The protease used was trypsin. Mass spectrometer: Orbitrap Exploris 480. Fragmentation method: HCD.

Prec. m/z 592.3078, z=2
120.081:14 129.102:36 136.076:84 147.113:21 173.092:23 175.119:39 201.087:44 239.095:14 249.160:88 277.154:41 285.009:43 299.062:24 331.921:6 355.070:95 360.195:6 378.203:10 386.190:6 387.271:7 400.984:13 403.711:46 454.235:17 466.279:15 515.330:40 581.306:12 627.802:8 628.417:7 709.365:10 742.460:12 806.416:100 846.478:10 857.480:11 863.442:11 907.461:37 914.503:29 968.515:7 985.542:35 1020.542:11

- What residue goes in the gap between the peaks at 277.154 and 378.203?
  Gap 101.049: threonine (T), residue mass 101.048.

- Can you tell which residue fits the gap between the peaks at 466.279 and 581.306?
  Gap of 115.027 observed, consistent with residue mass 115.027 for aspartate (D).

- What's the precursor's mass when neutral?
  The neutral mass is 1182.601 Da, from (m/z − 1.00728) × 2.

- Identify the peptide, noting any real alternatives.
  YLTPQDYKR
Estimated probability: 99%

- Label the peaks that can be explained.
  y6 at 806.416, a2 at 249.160, imm(Y) at 136.076, y6(2+) at 403.711, b2 at 277.154, y1 at 175.119, y7 at 907.461, y7(2+) at 454.235, y3 at 466.279, y4 at 581.306, y8 at 1020.542, y5 at 709.365, b3 at 378.203, b3-H2O at 360.195